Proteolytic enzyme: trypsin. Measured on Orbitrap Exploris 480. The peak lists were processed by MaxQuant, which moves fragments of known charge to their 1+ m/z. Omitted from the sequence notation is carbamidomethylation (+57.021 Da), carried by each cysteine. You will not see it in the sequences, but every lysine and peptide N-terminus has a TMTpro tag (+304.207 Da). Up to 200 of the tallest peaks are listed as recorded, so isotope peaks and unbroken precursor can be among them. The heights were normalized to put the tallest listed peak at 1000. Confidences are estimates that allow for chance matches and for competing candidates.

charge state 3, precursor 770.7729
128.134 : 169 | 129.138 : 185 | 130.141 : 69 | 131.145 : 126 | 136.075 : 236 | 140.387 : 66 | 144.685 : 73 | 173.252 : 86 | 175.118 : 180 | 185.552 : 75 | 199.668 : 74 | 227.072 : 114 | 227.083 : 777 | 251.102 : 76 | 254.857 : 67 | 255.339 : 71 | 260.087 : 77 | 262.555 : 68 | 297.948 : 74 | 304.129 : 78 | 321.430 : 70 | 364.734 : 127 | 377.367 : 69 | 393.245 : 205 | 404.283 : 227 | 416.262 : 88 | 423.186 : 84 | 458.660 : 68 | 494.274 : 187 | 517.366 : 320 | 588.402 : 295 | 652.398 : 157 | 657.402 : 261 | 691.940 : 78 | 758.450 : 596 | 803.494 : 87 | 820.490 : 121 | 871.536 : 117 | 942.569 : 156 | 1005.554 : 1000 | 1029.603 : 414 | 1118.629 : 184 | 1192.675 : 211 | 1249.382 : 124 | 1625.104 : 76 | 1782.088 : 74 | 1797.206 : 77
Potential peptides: {"VIAGTGSDIYSAITGAIGALR": "99%"}
Modified residues: only the fixed ones
Calculated monoisotopic mass: 2309.2916 Da
Intensity explained: 62%
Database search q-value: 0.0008
Precursor neutral mass: 2309.297 Da
Order taken from the database: G4-G6, S7-D8, G15-I17, G18-L20
Peaks accounted for:
1005.55 b8
758.45 y8
1029.60 y11
517.37 b2
588.40 b3
657.40 y7
136.08 Imm-Y
404.28 b1
1192.68 y12
129.14 tag reporter
1118.63 b9
175.12 y1
128.13 tag reporter
942.57 y10
131.15 tag reporter
871.54 y9
416.26 y4
803.49 b6
260.09 internal-GSD
251.10 internal-YS
130.14 tag reporter